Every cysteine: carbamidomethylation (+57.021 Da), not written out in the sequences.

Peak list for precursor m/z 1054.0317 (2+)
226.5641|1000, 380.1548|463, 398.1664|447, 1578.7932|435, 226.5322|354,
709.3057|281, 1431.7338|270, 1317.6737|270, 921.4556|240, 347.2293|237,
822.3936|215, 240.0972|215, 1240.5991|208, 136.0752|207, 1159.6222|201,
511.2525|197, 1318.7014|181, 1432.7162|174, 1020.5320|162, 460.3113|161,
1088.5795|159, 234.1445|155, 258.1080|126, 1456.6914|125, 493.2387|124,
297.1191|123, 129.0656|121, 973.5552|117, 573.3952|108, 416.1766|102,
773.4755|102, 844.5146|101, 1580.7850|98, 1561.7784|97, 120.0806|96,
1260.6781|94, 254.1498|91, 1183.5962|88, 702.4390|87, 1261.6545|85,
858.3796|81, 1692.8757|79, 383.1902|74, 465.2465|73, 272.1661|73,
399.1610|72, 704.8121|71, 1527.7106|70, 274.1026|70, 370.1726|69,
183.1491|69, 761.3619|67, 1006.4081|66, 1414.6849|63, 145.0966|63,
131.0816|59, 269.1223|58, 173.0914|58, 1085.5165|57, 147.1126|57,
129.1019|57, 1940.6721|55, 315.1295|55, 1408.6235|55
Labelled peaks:
b4-H2O	398.1664
y15	1578.7932
y14	1431.7338
y13	1317.6737
y3	347.2293
b2-H2O	240.0972
y11	1159.6222
b5-H2O	511.2525
y4	460.3113
y10	1088.5795
y2	234.1445
b2	258.1080
b3-H2O	297.1191
y9	973.5552
y5	573.3952
b4	416.1766
y7	773.4755
y8	844.5146
y15-NH3	1561.7784
imm(F)	120.0806
y12	1260.6781
y6	702.4390
y1	147.1126
y1-H2O	129.1019
b3	315.1295
Rank 1: EQGTIFNGTADEAAELILSK - 99%
Mods: none | Molecular formula: C91H147N23O34 | Theoretical neutral mass: 2106.0481 Da | Error: +0.4 ppm | Share of listed intensity explained: 42% | Backbone bonds with an ion: 18 of 19 | Taxon: Fervidobacterium pennivorans | Precursor neutral mass: 2106.049 Da
Likely interfering peptide: TAYGEVFVHEM(ox)QLLASEGYVVIYCNPR (3+, m/z 1054.51): b2 173.0914, y5 709.3057, y6 822.3936, y7 921.4556, y8 1020.5320, y9 1183.5962, b12 1408.6235, y12 1456.6914

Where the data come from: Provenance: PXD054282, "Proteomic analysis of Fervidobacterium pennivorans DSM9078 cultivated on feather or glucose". The origin of the sample is Fervidobacterium pennivorans DSM 9078. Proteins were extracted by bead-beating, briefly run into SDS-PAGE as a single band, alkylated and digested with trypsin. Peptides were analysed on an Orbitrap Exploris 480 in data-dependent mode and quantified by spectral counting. Experimental condition: strain: DSM 9078; genome: CP003260. Digested with trypsin. The instrument was Orbitrap Exploris 480.